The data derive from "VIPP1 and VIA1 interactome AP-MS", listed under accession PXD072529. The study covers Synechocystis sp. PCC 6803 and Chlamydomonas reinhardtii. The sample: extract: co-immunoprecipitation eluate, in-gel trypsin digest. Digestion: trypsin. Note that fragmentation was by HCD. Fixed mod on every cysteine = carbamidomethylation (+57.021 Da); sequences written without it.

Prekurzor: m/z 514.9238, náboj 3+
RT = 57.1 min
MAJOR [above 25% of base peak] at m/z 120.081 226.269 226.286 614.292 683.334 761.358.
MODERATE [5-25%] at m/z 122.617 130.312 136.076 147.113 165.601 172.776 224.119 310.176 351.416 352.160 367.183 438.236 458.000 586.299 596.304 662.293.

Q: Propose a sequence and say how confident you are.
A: VDHYVFVSSAGAYK (confidence 0.99)

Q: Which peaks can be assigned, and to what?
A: 120.081 imm F; 683.334 y7; 614.292 b5; 761.358 b6; 352.160 b3; 310.176 y2; 438.236 y4; 596.304 y6; 136.076 imm Y; 586.299 a5; 147.113 y1

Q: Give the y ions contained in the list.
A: y1, y2, y4, y6 and y7.